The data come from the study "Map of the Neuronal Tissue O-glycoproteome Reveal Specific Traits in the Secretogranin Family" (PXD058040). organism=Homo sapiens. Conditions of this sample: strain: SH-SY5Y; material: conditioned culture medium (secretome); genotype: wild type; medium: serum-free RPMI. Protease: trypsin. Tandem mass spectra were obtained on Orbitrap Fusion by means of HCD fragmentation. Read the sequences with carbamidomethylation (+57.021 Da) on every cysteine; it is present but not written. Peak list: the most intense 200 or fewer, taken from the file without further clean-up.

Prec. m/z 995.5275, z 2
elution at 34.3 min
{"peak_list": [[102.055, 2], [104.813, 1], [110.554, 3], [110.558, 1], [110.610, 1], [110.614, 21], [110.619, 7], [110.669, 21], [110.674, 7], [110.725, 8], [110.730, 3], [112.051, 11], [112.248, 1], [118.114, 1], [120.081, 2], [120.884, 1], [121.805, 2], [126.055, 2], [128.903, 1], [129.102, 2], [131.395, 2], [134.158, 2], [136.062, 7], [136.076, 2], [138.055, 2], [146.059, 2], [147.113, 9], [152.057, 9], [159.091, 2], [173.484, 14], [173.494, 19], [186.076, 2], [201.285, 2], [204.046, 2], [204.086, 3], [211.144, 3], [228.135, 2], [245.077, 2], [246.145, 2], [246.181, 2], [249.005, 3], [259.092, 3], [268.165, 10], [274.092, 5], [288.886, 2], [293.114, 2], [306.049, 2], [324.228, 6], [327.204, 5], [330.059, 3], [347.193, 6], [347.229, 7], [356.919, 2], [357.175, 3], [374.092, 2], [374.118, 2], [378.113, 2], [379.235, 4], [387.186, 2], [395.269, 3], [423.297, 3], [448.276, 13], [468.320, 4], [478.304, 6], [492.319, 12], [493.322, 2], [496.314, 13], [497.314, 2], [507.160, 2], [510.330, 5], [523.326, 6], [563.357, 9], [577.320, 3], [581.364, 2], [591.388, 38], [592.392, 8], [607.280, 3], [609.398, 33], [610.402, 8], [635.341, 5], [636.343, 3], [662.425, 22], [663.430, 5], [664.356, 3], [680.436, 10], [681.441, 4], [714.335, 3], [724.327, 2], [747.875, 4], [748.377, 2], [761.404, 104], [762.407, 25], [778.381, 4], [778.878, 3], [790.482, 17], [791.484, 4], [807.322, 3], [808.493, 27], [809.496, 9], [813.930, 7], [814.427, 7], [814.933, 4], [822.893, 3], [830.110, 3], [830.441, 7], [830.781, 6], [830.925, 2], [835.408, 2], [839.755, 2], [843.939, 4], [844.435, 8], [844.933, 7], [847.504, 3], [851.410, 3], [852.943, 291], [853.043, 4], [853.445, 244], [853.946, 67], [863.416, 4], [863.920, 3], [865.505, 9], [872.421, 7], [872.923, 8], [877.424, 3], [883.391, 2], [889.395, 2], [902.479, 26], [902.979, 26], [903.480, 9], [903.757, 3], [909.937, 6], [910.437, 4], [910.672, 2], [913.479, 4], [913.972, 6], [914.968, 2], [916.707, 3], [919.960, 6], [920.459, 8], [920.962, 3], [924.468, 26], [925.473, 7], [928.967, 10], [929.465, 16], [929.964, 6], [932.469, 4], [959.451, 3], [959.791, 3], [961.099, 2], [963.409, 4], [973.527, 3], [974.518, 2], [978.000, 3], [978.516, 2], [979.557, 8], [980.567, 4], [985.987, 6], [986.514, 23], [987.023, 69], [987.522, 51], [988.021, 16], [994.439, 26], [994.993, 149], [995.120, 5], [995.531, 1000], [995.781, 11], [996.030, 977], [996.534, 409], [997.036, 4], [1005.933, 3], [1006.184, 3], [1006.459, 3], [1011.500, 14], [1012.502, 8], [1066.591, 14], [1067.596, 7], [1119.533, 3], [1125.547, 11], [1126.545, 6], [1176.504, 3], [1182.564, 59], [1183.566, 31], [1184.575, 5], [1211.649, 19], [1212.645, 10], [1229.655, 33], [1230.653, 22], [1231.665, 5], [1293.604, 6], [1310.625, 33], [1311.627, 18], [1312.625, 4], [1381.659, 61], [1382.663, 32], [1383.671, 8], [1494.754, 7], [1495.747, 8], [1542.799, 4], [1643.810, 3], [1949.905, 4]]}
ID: VSVPLIAQGNSYPSETTVK
Probability correct: 99%
Calculated mass: 1989.0419 Da | Share of listed intensity explained: 86% | Backbone bonds with an ion: 16 of 18 | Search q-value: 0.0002 | From protein: Laminin subunit gamma-1 (LAMC1, P11047) | Residues: 604-622 | Organism: Homo sapiens | Neutral mass: 1989.040 Da | Order not fixed by the main ion series: V1-S2, P4-L5
Fragment annotation:
102.055,Imm-E
129.102,y1-H2O
136.076,Imm-Y
147.113,y1
211.144,int. PL
246.181,y2
268.165,b3-H2O
324.228,int. PLI
347.229,y3
395.269,int. PLIA
423.297,int. VPLI
448.276,y4
468.320,a5
478.304,b5-H2O
496.314,b5
497.314,b5 M+1
523.326,int. PLIAQ
577.320,y5
591.388,b6-H2O
592.392,b6-H2O M+1
609.398,b6
610.402,b6 M+1
662.425,b7-H2O
663.430,b7-H2O M+1
664.356,y6
680.436,b7
681.441,b7 M+1
747.875,y14++
748.377,y14++ M+1
761.404,y7
762.407,y7 M+1
790.482,b8-H2O
791.484,b8-H2O M+1
808.493,b8
809.496,b8 M+1
843.939,y16-H2O++
844.435,y16-NH3++
844.933,y16-NH3++ M+1
847.504,b9-H2O
852.943,y16++
853.445,y16++ M+1
853.946,y16++ M+2
902.479,y17++
902.979,y17++ M+1
903.480,y17++ M+2
924.468,y8
925.473,y8 M+1
979.557,b10
980.567,b10 M+1
986.514,parent-H2O++
987.023,parent-NH3++
987.522,parent-NH3++ M+1
988.021,parent-NH3++ M+2
995.531,parent++
996.030,parent++ M+1
996.534,parent++ M+2
997.036,parent++ M+3
1011.500,y9
1012.502,y9 M+1
1066.591,b11
1067.596,b11 M+1
1125.547,y10
1126.545,y10 M+1
1182.564,y11
1183.566,y11 M+1
1184.575,y11 M+2
1211.649,b12-H2O
1212.645,b12-H2O M+1
1229.655,b12
1230.653,b12 M+1
1231.665,b12 M+2
1293.604,y12-NH3
1310.625,y12
1311.627,y12 M+1
1312.625,y12 M+2
1381.659,y13
1382.663,y13 M+1
1383.671,y13 M+2
1494.754,y14
1495.747,y14 M+1